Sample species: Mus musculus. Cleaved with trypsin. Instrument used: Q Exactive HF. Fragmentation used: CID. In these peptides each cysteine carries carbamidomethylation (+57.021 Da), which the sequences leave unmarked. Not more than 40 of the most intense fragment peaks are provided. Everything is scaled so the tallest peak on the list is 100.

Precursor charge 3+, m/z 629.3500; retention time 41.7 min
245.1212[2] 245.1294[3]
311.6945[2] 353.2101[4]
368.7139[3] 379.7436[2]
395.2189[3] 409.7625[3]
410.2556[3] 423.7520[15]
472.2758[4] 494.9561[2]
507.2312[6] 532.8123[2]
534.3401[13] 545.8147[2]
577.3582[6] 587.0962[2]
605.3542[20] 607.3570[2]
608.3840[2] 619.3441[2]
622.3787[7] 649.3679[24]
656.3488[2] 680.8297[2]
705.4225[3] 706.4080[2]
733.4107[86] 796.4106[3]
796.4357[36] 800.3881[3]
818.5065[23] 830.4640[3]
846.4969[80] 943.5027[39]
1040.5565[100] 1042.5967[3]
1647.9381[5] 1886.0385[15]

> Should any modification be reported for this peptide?
No modification to report.

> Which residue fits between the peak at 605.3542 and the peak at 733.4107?
gap=128.0565; residue=glutamine (Q); residue mass=128.0586

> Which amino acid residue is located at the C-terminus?
R, that is, arginine.

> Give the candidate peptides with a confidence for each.
THRPIQIPFFDVFLR
P(correct): 0.99
Alternatives: none

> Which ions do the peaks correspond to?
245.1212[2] [none] 245.1294[3] [int. PF]
311.6945[2] [none] 353.2101[4] [none]
368.7139[3] [none] 379.7436[2] [none]
395.2189[3] [b3] 409.7625[3] [none]
410.2556[3] [none] 423.7520[15] [b7++]
472.2758[4] [b8++] 494.9561[2] [none]
507.2312[6] [none] 532.8123[2] [none]
534.3401[13] [y4] 545.8147[2] [b9++]
577.3582[6] [a5] 587.0962[2] [none]
605.3542[20] [b5] 607.3570[2] [none]
608.3840[2] [none] 619.3441[2] [b10++]
622.3787[7] [none] 649.3679[24] [y5]
656.3488[2] [none] 680.8297[2] [none]
705.4225[3] [none] 706.4080[2] [none]
733.4107[86] [b6] 796.4106[3] [none]
796.4357[36] [y6] 800.3881[3] [none]
818.5065[23] [none] 830.4640[3] [none]
846.4969[80] [b7] 943.5027[39] [y7]
1040.5565[100] [y8] 1042.5967[3] [none]
1647.9381[5] [y13] 1886.0385[15] [parent]

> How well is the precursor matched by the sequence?
That is an error of -4.3 ppm, since the calculated m/z is 629.3527.